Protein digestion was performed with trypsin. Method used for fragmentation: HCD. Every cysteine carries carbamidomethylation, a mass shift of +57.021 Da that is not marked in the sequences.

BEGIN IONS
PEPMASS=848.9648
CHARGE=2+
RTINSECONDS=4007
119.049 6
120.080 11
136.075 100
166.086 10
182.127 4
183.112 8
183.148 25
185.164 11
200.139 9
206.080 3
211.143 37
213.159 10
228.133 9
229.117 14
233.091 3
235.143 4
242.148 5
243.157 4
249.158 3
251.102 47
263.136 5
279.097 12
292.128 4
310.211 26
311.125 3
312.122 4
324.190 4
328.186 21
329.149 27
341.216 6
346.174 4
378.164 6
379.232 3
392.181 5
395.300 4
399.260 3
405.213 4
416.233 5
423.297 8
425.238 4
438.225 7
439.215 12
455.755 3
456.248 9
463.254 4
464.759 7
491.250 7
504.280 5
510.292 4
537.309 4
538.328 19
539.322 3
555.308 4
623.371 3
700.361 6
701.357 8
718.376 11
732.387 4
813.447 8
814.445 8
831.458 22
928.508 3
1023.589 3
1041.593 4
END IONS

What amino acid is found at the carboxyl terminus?
Phenylalanine, written F.

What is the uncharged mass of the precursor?
The expression (m/z − 1.00728) × 2 evaluates to 1695.915 Da.

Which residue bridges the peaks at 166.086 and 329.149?
Spacing 163.063 -> tyrosine (Y), residue mass 163.063.

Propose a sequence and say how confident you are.
  QVLDVYLPLVIDYF [high]

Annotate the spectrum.
120.080 is Imm-F | 136.075 is Imm-Y | 166.086 is y1 | 183.148 is int LP-CO | 185.164 is int VL-CO | 200.139 is a2 | 211.143 is int LP | 213.159 is int VL | 228.133 is b2 | 229.117 is int LD | 235.143 is int VY-CO | 251.102 is int DY-CO | 263.136 is int VY | 279.097 is int DY | 310.211 is int PLV | 324.190 is b3-NH3 | 328.186 is int VLD | 329.149 is y2 | 341.216 is b3 | 378.164 is int DVY | 392.181 is int IDY | 423.297 is int LPLV | 439.215 is b4-NH3 | 456.248 is b4 | 491.250 is int LDVY | 537.309 is b5-H2O | 555.308 is b5 | 700.361 is b6-H2O | 701.357 is b6-NH3 | 718.376 is b6 | 813.447 is b7-H2O | 814.445 is b7-H2O isotope | 831.458 is b7 | 928.508 is b8 | 1023.589 is b9-H2O | 1041.593 is b9

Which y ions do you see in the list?
y1 and y2.

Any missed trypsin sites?
The peptide contains none.

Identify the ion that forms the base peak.
The peak at m/z 136.075 is the ion Imm-Y, which here means the immonium ion of tyrosine.